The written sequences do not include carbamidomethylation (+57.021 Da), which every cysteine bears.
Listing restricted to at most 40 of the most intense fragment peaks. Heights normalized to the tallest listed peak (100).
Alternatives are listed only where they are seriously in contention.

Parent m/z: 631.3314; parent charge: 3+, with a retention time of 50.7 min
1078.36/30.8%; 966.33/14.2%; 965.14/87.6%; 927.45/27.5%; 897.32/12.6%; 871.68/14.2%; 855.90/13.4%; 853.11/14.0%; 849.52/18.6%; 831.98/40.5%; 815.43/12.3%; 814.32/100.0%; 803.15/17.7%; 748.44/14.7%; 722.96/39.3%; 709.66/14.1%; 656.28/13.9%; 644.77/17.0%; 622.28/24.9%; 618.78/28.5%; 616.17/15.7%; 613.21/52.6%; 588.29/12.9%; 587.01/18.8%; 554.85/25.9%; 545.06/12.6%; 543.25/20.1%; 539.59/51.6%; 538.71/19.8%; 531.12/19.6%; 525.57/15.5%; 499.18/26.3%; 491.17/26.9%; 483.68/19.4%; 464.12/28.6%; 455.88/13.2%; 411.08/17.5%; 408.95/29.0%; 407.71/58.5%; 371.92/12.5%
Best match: FINGYQIELPENWLR 90%
Modified residues: none; Molecular formula: C89H130N22O24; Calculated monoisotopic mass: 1890.9628 Da; Intensity explained: 47%; Cleavages seen: 5 of 14; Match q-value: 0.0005
Fragment matches: y(6) = 814.32; y(6)²⁺ = 407.71; y(7) +L = 927.45; y(7)²⁺ = 464.12; b(6) = 722.96; b(8) +IE = 965.14; b(9) +L = 1078.36; b(9)²⁺ = 539.59; b(12)²⁺ +PEN = 709.66; b(13)²⁺ +W = 803.15; y(4) or b(10)²⁺ = 588.29; y(6) M+1 = 815.43; b(8) M+1 = 966.33

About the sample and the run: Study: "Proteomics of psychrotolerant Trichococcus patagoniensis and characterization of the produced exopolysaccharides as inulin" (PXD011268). Sample: Trichococcus patagoniensis. Conditions of this sample: strain: DSM 18806T; material: cells; treatment: growth at 30 °C; extract: French press lysate, in-gel tryptic digest; fraction: gel slice a. Digestion was done with trypsin. Spectra from LTQ Orbitrap, fragmentation method CID. The fragment scans are low resolution (about ±0.5 m/z).